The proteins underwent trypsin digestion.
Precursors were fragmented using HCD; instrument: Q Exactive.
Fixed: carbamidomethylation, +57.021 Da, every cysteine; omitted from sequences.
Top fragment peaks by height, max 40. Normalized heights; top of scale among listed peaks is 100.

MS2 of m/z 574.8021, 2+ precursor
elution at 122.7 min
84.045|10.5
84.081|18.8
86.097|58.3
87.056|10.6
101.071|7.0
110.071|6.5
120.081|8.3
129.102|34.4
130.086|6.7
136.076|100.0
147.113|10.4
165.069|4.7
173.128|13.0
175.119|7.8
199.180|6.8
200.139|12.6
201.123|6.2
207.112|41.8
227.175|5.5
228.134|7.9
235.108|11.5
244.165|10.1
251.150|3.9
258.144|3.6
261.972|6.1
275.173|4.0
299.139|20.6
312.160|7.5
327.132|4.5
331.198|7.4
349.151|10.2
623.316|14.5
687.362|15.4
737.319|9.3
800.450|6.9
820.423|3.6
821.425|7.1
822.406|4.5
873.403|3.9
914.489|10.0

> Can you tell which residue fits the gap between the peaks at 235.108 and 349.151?
Here the gap is 114.043, a match for asparagine (N) with its residue mass of 114.043.

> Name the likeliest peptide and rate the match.
AYNLLNESPK, probability 0.99

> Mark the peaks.
136.08 imm Y | 86.10 imm L/I | 207.11 a2 | 129.10 y1-H2O | 84.08 imm K-NH3 | 687.36 y6 | 200.14 NL-CO internal | 235.11 b2 | 87.06 imm N | 84.05 imm E-H2O | 147.11 y1 | 349.15 b3 | 244.17 y2 | 914.49 y8 | 228.13 NL internal | 331.20 y3 | 800.45 y7 | 199.18 LL-CO internal | 130.09 y1-NH3 | 227.18 LL internal